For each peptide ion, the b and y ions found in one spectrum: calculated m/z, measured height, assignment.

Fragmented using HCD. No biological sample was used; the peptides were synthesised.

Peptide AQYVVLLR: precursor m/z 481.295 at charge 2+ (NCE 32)
175.119 : 11 (y1+)
200.103 : 50 (b2+)
288.203 : 4 (y2+)
363.166 : 9 (b3+)
401.287 : 11 (y3+)
500.355 : 33 (y4+)
599.424 : 36 (y5+)
762.487 : 100 (y6+)

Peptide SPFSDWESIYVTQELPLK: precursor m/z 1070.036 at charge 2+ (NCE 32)
147.113 : 17 (y1+)
185.092 : 37 (b2+)
260.197 : 10 (y2+)
332.160 : 38 (b3+)
357.250 : 100 (y3+)
419.193 : 14 (b4+)
470.334 : 31 (y4+)
534.219 : 39 (b5+)
599.376 : 8 (y5+)
720.299 : 12 (b6+)
727.435 : 11 (y6+)
828.483 : 35 (y7+)
849.341 : 19 (b7+)
927.551 : 21 (y8+)
936.373 : 8 (b8+)
1026.520 : 3 (y17++)
1049.457 : 7 (b9+)
1090.614 : 46 (y9+)
1203.698 : 16 (y10+)
1212.521 : 6 (b10+)
1290.730 : 34 (y11+)
1311.589 : 3 (b11+)
1419.773 : 22 (y12+)
1605.852 : 15 (y13+)
1720.879 : 7 (y14+)
1807.911 : 7 (y15+)

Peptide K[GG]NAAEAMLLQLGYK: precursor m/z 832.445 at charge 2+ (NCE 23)
147.113 : 35 (y1+)
357.188 : 62 (b2+)
367.198 : 46 (y3+)
428.225 : 59 (b3+)
480.282 : 40 (y4+)
608.340 : 43 (y5+)
628.305 : 41 (b5+)
721.424 : 43 (y6+)
830.383 : 27 (b7+)
965.549 : 43 (y8+)
1036.586 : 86 (y9+)
1056.551 : 38 (b9+)
1165.629 : 69 (y10+)
1184.609 : 33 (b10+)
1236.666 : 89 (y11+)
1307.703 : 100 (y12+)
1421.746 : 37 (y13+)

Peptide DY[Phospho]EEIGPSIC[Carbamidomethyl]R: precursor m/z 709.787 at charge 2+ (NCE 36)
175.119 : 13 (y1+)
335.150 : 7 (y2+)
359.064 : 38 (b2+)
448.234 : 3 (y3+)
488.106 : 34 (b3+)
535.266 : 3 (y4+)
617.149 : 15 (b4+)
632.318 : 24 (y5+)
689.340 : 100 (y6+)
802.424 : 31 (y7+)
931.467 : 15 (y8+)
1060.509 : 13 (y9+)

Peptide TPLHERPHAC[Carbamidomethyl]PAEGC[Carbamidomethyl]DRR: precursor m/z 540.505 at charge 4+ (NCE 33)
166.114 : 23 (y2++)
175.119 : 6 (y1+)
199.108 : 15 (b2+)
223.627 : 4 (y3++)
331.220 : 4 (y2+)
332.153 : 15 (y5++)
367.701 : 4 (b6++)
480.719 : 8 (y8++)
527.909 : 9 (y13+++)
570.923 : 37 (y14+++)
596.253 : 5 (y10++)
600.291 : 8 (b10++)
616.609 : 100 (y15+++)
654.304 : 56 (y16+++)
684.336 : 3 (b12++)
686.655 : 16 (y17+++)
713.309 : 8 (y12++)
748.857 : 4 (b13++)
914.896 : 3 (b16++)

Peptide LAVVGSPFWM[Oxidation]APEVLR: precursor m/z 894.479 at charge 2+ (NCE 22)
175.119 : 9 (y1+)
185.128 : 14 (b2+)
284.197 : 47 (b3+)
288.203 : 9 (y2+)
383.265 : 22 (b4+)
387.271 : 3 (y3+)
440.287 : 10 (b5+)
527.319 : 33 (b6+)
613.367 : 27 (y5+)
631.324 : 34 (y10++)
674.840 : 13 (y11++)
684.404 : 21 (y6+)
703.350 : 13 (y12++)
752.884 : 51 (y13++)
771.440 : 5 (b8+)
802.419 : 22 (y14++)
831.439 : 15 (y7+)
957.519 : 5 (b9+)
1017.519 : 13 (y8+)
1104.555 : 7 (b10+)
1164.587 : 5 (y9+)
1175.592 : 9 (b11+)
1261.640 : 100 (y10+)
1348.672 : 19 (y11+)
1405.693 : 58 (y12+)
1500.755 : 3 (b14+)
1504.762 : 11 (y13+)
1613.840 : 3 (b15+)

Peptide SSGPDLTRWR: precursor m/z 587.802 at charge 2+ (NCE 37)
175.071 : 8 (b2+)
175.119 : 33 (y1+)
232.093 : 2 (b3+)
361.198 : 16 (y2+)
366.219 : 100 (y5++)
423.733 : 2 (y6++)
444.173 : 3 (b5+)
472.259 : 17 (y7++)
500.770 : 32 (y8++)
517.299 : 2 (y3+)
544.286 : 17 (y9++)
618.347 : 4 (y4+)
731.431 : 5 (y5+)
814.405 : 10 (b8+)
846.458 : 2 (y6+)
943.511 : 3 (y7+)

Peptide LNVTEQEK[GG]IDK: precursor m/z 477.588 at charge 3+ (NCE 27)
147.113 : 25 (y1+)
228.134 : 100 (b2+)
262.140 : 51 (y2+)
309.184 : 5 (y4++)
327.203 : 16 (b3+)
373.706 : 3 (y5++)
375.224 : 37 (y3+)
428.250 : 6 (b4+)
437.735 : 10 (y6++)
502.256 : 15 (y7++)
552.780 : 76 (y8++)
557.293 : 6 (b5+)
602.314 : 56 (y9++)
617.362 : 53 (y4+)
659.336 : 32 (y10++)
685.352 : 4 (b6+)
746.404 : 50 (y5+)
814.394 : 3 (b7+)
874.463 : 51 (y6+)
1003.505 : 45 (y7+)
1056.532 : 4 (b8+)
1104.553 : 68 (y8+)

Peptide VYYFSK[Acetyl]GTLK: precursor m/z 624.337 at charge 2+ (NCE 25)
147.113 : 3 (y1+)
260.197 : 1 (y2+)
263.139 : 47 (b2+)
361.245 : 1 (y3+)
411.740 : 1 (y7++)
418.266 : 6 (y4+)
426.202 : 12 (b3+)
493.271 : 23 (y8++)
573.271 : 1 (b4+)
574.803 : 9 (y9++)
588.372 : 5 (y5+)
675.404 : 27 (y6+)
822.472 : 47 (y7+)
985.535 : 100 (y8+)
1148.599 : 12 (y9+)

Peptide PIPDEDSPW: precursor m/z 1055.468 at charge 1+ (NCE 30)
205.097 : 3 (y1+)
211.144 : 13 (b2+)
302.150 : 100 (y2+)
389.182 : 21 (y3+)
423.224 : 4 (b4+)
552.266 : 5 (b5+)
667.293 : 9 (b6+)
754.325 : 18 (b7+)
845.331 : 85 (y7+)
958.415 : 6 (y8+)

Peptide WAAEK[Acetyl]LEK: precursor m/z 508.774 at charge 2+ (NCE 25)
147.113 : 14 (y1+)
258.124 : 35 (b2+)
276.155 : 8 (y2+)
329.161 : 7 (b3+)
371.200 : 2 (b6++)
380.216 : 3 (y6++)
389.239 : 7 (y3+)
458.203 : 4 (b4+)
559.345 : 13 (y4+)
688.388 : 20 (y5+)
741.393 : 4 (b6+)
759.425 : 100 (y6+)
830.462 : 48 (y7+)
870.436 : 3 (b7+)

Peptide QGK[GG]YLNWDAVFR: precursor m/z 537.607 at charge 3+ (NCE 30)
175.119 : 9 (y1+)
186.087 : 2 (b2+)
246.650 : 2 (y4++)
322.187 : 23 (y2+)
352.690 : 1 (b5++)
397.203 : 4 (y6++)
409.711 : 1 (b6++)
421.256 : 29 (y3+)
428.225 : 3 (b3+)
492.293 : 89 (y4+)
502.751 : 1 (b7++)
560.265 : 1 (b8++)
591.289 : 2 (b4+)
607.320 : 100 (y5+)
704.373 : 5 (b5+)
793.399 : 38 (y6+)
818.416 : 5 (b6+)
907.442 : 13 (y7+)
1020.526 : 2 (y8+)
1183.589 : 1 (y9+)

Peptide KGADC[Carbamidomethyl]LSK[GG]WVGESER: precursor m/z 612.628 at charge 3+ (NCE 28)
175.119 : 5 (y1+)
372.188 : 4 (b4+)
391.194 : 7 (y3+)
431.706 : 3 (y7++)
487.740 : 3 (b8++)
520.236 : 6 (y4+)
552.775 : 6 (y8++)
577.258 : 100 (y5+)
580.779 : 19 (b9++)
596.291 : 3 (y9++)
630.314 : 20 (b10++)
645.302 : 16 (b6+)
676.326 : 55 (y6+)
732.334 : 10 (b7+)
732.849 : 2 (y11++)
854.391 : 4 (y14++)
862.405 : 34 (y7+)
974.472 : 15 (b8+)
1160.552 : 2 (b9+)
1191.575 : 2 (y9+)

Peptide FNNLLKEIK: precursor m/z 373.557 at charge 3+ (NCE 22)
147.113 : 8 (y1+)
259.171 : 3 (y4++)
260.197 : 17 (y2+)
262.119 : 6 (b2+)
315.713 : 2 (y5++)
372.255 : 2 (y6++)
376.162 : 4 (b3+)
389.239 : 5 (y3+)
429.276 : 22 (y7++)
430.237 : 1 (b7++)
486.298 : 100 (y8++)
489.246 : 4 (b4+)
517.334 : 9 (y4+)
602.330 : 1 (b5+)
630.419 : 10 (y5+)
743.503 : 4 (y6+)
859.467 : 1 (b7+)